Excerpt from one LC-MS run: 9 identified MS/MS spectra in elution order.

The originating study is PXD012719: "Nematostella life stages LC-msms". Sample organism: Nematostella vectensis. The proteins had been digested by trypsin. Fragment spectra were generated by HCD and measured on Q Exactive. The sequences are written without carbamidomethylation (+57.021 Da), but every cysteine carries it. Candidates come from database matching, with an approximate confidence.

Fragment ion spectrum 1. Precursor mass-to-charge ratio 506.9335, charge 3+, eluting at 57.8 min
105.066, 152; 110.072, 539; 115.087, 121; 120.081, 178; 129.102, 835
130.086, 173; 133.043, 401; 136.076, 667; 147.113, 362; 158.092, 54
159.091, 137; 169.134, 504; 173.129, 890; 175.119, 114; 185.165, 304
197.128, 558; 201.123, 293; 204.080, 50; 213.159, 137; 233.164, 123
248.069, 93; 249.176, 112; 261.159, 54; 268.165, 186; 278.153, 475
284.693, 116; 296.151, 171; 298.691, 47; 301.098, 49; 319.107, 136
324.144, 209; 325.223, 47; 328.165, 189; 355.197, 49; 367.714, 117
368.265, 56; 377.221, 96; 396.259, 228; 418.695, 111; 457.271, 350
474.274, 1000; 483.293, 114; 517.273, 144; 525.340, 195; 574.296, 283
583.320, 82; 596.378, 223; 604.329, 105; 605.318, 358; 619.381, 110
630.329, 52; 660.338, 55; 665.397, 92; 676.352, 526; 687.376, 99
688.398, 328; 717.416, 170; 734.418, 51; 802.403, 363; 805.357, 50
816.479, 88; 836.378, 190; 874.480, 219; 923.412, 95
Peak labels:
y(1)	147.11
y(2)	278.15
y(3)	377.22
y(4)	474.27
y(5)	605.32
y(6)	676.35
y(7)	836.38
y(7)^2	418.70
y(8)	923.41
b(2)	201.12
b(5)	525.34
b(6)	596.38
b(6)^2	298.69
y(1)-18	129.10
y(1)-17	130.09
b(7)-18	665.40
a(2)	173.13
internal PVA	268.17
internal ASC-18	301.10
internal ASC	319.11
internal KPV	325.22
internal PVAS	355.20
internal KPVA	396.26
Imm-C(cam)	133.04
Plausible peptides:
- SIKPVASCAMPVMK (secure)
Cleavages seen: 10 of 13; From protein: NADH-ubiquinone oxidoreductase 75 kDa subunit, mitochondrial (NEMVEDRAFT_v1g226219, A7RI03); Residues: 89-102; Protein's organism: Nematostella vectensis

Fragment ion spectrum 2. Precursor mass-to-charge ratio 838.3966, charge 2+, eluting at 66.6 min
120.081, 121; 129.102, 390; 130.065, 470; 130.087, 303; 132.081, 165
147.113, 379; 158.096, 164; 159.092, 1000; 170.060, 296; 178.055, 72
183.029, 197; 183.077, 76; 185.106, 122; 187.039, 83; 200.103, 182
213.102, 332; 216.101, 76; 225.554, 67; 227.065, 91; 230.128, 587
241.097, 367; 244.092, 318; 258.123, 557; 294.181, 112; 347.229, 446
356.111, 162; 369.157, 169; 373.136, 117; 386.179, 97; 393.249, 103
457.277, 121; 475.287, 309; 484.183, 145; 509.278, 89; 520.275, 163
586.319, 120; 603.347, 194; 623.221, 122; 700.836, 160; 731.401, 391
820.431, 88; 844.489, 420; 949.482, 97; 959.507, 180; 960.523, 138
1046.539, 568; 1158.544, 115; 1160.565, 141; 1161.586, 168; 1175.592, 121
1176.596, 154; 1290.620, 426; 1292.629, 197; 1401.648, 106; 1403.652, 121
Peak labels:
y(1)	147.11
y(3)	347.23
y(4)	475.29
y(5)	603.35
y(6)	731.40
y(7)	844.49
y(8)	959.51
y(9)	1046.54
y(10)	1175.59
y(11)	1290.62
b(2)	258.12
b(3)	386.18
y(1)-18	129.10
y(1)-17	130.09
y(4)-18	457.28
y(5)-17	586.32
y(10)-17	1158.54
y(12)-17	1401.65
y(12)-18^2	700.84
b(3)-17	369.16
b(4)-17	484.18
a(2)	230.13
internal AQ	200.10
internal QD	244.09
internal QDE	373.14
Imm-W	159.09
y(10) M+1	1176.60
Plausible peptides:
- WAQDESDLQQQSLK (secure)
Cleavages seen: 11 of 13; From protein: Spectrin beta chain (NEMVEDRAFT_v1g165235, A7S1C0); Residues: 1108-1121; Protein's organism: Nematostella vectensis

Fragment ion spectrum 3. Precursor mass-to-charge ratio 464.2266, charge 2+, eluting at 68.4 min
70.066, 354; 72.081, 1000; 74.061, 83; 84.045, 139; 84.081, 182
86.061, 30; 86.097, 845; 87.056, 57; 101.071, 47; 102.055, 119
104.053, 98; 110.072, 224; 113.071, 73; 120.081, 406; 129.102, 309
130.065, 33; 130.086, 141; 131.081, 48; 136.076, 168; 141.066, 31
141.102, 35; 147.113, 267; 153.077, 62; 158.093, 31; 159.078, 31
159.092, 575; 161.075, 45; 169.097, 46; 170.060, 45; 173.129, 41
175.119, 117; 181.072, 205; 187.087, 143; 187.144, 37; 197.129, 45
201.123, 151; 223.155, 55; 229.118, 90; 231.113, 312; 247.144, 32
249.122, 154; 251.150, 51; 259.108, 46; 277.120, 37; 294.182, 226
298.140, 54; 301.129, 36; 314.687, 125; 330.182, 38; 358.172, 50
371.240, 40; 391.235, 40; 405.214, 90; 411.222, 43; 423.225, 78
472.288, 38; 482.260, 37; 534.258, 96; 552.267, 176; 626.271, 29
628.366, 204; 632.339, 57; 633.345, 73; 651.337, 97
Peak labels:
y(1)	147.11
y(2)	294.18
y(3)	423.23
y(4)	552.27
y(5)	651.34
b(2)	277.12
y(1)-18	129.10
y(1)-17	130.09
y(3)-18	405.21
y(4)-18	534.26
b(2)-18	259.11
a(1)	102.06
a(2)	249.12
Imm-V	72.08
Imm-E-18	84.05
Imm-K-17	84.08
Imm-F	120.08
Plausible peptides:
- EFVEEFK (secure)
Cleavages seen: 5 of 6; From protein: Protein disulfide-isomerase (NEMVEDRAFT_v1g193399, A7STM8); Residues: 500-506; Protein's organism: Nematostella vectensis

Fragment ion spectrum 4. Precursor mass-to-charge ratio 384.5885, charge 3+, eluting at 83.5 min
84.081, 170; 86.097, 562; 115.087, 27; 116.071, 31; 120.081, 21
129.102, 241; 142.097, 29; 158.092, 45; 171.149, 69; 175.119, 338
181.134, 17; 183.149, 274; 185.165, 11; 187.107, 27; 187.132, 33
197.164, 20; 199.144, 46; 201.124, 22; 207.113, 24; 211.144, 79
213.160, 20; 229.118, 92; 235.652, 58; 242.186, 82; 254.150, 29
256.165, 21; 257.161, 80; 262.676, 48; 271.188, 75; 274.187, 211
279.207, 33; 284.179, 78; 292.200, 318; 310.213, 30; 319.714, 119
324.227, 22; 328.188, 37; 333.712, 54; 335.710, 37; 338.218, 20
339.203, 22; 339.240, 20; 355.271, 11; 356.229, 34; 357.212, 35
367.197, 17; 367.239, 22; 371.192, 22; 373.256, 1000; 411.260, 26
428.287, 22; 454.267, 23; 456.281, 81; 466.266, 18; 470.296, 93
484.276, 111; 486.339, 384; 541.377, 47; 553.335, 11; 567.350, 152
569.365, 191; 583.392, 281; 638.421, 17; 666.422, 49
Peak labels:
y(1)	175.12
y(2)	274.19
y(3)	373.26
y(3)^2	187.13
y(4)	486.34
y(5)	583.39
y(5)^2	292.20
b(2)	242.19
b(3)	355.27
b(4)	470.30
b(4)^2	235.65
b(5)	569.37
b(6)	666.42
b(6)^2	333.71
y(1)-17	158.09
y(2)-17	257.16
y(3)-17	356.23
a(6)	638.42
internal VV-28	171.15
internal PI-28	183.15
internal IV-28	185.17
internal VV	199.14
internal LD-28	201.12
internal PI	211.14
internal IV	213.16
internal LD	229.12
internal VPI	310.21
internal LDV	328.19
internal KLD	357.21
internal KLDV	456.28
Imm-K-17	84.08
Imm-L/I	86.10
Plausible peptides:
- LKLDVPIVVR (secure)
Cleavages seen: 8 of 9; From protein: Succinate--CoA ligase [GDP-forming] subunit beta, mitochondrial (NEMVEDRAFT_v1g163681, A7RX31); Residues: 387-396; Protein's organism: Nematostella vectensis

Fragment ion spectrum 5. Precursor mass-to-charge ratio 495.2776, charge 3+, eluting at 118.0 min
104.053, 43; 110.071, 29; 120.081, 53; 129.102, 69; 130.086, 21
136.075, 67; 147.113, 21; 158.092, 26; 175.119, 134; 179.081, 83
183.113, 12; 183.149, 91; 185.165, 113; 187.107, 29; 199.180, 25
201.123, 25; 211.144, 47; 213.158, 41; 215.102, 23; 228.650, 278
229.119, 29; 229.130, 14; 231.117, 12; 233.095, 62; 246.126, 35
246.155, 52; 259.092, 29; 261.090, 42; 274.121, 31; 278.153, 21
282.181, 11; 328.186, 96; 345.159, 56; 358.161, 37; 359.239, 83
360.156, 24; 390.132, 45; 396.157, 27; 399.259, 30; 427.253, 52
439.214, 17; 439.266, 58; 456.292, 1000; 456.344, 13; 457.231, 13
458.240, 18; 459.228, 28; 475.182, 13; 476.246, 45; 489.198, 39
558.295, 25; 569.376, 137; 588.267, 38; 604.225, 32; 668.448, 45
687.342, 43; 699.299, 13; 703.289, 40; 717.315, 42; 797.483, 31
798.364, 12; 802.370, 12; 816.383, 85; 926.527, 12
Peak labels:
y(1)	175.12
y(2)	246.16
y(3)	359.24
y(4)	456.29
y(4)^2	228.65
y(5)	569.38
y(6)	668.45
y(7)	797.48
y(8)	926.53
b(2)	213.16
b(3)	328.19
b(4)	427.25
b(5)	558.30
b(6)	687.34
b(7)	816.38
y(1)-17	158.09
y(2)-17	229.13
y(4)-17	439.27
b(7)-18	798.36
a(2)	185.17
a(4)	399.26
internal IP-28	183.15
internal DV-28	187.11
internal LD-28	201.12
internal IP	211.14
internal DV	215.10
internal LD	229.12
internal VM	231.12
internal ME-28	233.10
internal EE	259.09
internal ME	261.09
internal PIA	282.18
internal EEV	358.16
internal VME	360.16
internal MEE	390.13
internal LDVM	459.23
internal DVME	475.18
internal VMEE	489.20
Imm-M	104.05
Plausible peptides:
- VLDVMEEVIPIAR (secure)
Cleavages seen: 11 of 12; From protein: polyribonucleotide nucleotidyltransferase (NEMVEDRAFT_v1g30443, A7RP27); Residues: 536-548; Protein's organism: Nematostella vectensis

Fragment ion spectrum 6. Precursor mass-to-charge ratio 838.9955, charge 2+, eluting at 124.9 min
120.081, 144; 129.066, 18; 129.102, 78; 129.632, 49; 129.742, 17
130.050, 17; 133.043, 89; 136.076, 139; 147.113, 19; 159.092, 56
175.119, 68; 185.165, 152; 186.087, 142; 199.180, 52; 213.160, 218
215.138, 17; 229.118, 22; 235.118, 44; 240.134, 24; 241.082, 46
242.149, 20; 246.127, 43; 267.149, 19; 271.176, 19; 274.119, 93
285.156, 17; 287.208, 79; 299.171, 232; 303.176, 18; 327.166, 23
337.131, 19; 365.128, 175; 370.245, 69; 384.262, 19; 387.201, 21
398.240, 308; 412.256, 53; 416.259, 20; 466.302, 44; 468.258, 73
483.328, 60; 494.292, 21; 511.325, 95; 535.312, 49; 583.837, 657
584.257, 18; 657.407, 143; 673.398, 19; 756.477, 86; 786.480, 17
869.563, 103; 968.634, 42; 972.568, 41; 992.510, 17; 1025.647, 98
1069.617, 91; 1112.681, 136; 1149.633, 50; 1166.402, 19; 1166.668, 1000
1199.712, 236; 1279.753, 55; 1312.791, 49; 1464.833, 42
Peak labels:
y(1)	175.12
y(6)	673.40
y(7)	786.48
y(8)	972.57
y(9)	1069.62
y(9)^2	535.31
y(10)	1166.67
y(10)^2	583.84
y(11)	1279.75
y(13)	1464.83
b(2)	213.16
b(4)	398.24
b(5)	511.33
y(2)-17	271.18
y(3)-17	384.26
y(10)-17	1149.63
b(5)-17	494.29
a(2)	185.17
a(4)	370.25
a(5)	483.33
internal GQ	186.09
internal TL	215.14
internal QI	242.15
internal LNG	285.16
internal IGQ	299.17
internal IGQI	412.26
Imm-W	159.09
Plausible peptides:
- VIGQIPPWLNGTLLR (secure)
Cleavages seen: 8 of 14

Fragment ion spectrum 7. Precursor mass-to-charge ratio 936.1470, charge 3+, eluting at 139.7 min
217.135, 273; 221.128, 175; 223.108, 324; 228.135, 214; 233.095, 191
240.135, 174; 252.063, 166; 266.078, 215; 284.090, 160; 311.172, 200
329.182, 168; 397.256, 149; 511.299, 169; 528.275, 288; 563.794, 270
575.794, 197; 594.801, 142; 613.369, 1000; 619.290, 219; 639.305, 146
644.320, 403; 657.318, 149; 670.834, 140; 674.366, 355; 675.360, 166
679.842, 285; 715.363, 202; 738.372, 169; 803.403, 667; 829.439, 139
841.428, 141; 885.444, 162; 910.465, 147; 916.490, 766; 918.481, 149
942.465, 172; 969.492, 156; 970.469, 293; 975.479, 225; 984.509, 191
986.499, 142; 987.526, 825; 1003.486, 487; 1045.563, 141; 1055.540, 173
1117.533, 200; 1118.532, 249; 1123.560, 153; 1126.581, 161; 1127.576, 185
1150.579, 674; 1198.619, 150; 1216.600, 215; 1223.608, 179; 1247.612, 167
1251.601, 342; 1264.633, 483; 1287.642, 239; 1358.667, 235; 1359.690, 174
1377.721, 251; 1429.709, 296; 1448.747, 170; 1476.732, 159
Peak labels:
y(3)	397.26
y(4)	511.30
y(5)	674.37
y(6)	803.40
y(7)	916.49
y(8)	987.53
y(9)	1150.58
y(9)^2	575.79
y(10)	1264.63
y(11)	1377.72
y(12)	1448.75
b(2)	233.10
b(8)	970.47
b(9)	1117.53
b(10)	1216.60
b(11)	1287.64
b(11)^2	644.32
b(12)	1358.67
b(12)^2	679.84
b(13)	1429.71
b(13)^2	715.36
b(16)^2	910.47
y(10)-17	1247.61
y(11)-18	1359.69
b(12)-18^2	670.83
a(8)	942.47
internal LN	228.14
internal PFWHA	639.31
internal PFWHAV	738.37
b(9) M+1	1118.53
Plausible peptides:
- MTPFWHAVFVAAALNYAIEYNHLK (secure)
Cleavages seen: 15 of 23; From protein: Uncharacterized protein (NEMVEDRAFT_v1g245229, A7SH21); Residues: 48-71; Protein's organism: Nematostella vectensis

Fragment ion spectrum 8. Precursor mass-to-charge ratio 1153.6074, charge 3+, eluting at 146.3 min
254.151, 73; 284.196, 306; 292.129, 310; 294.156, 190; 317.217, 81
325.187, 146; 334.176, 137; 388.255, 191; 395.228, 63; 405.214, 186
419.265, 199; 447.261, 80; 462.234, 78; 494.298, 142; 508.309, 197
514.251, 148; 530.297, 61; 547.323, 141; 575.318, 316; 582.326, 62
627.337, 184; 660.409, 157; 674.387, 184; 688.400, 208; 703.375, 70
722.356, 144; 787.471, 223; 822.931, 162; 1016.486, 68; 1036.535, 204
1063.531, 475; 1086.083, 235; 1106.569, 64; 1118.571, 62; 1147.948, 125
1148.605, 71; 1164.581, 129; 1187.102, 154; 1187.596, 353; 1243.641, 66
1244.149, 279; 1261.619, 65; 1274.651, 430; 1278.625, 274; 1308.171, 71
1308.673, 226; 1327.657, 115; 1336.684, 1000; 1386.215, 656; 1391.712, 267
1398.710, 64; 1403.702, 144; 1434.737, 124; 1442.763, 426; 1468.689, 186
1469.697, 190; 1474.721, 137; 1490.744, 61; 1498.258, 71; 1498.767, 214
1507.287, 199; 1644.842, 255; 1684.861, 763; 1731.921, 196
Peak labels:
y(3)	317.22
y(4)	388.26
y(6)	703.38
y(11)	1274.65
y(12)	1403.70
y(13)	1474.72
y(15)	1684.86
y(19)^2	1036.54
y(20)^2	1086.08
y(22)^2	1187.10
y(23)^2	1243.64
y(24)^2	1308.17
y(25)^2	1336.68
y(26)^2	1386.22
y(27)^2	1442.76
y(30)^2	1644.84
b(3)	284.20
b(4)	447.26
b(5)	575.32
b(6)	688.40
b(7)	787.47
y(25)-18^2	1327.66
y(28)-17^2	1498.26
a(4)	419.27
a(5)	547.32
a(6)	660.41
parent-17^3	1147.95
internal YQ	292.13
internal GLY	334.18
internal LYQ	405.21
internal GLYQ	462.23
y(22)^2 M+1	1187.60
y(28)-17^2 M+1	1498.77
Plausible peptides:
- LGLYQLVGEISDVGTTKPIAEPTEMLWEAGIK (secure)
Cleavages seen: 18 of 31

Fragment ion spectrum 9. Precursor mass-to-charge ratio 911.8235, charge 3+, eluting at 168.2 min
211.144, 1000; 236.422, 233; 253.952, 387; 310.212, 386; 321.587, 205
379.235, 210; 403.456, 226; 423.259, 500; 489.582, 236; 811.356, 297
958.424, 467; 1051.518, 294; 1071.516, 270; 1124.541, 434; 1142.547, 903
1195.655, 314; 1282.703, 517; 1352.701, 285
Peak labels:
y(3)	423.26
y(10)	1195.66
y(11)	1282.70
b(7)	811.36
b(8)	958.42
b(9)	1071.52
b(10)	1142.55
b(12)	1352.70
b(10)-18	1124.54
internal PL	211.14
internal PLV	310.21
Plausible peptides:
- TPWPEAEFIAPLVSGDQVFLILYK (probable)
Cleavages seen: 8 of 23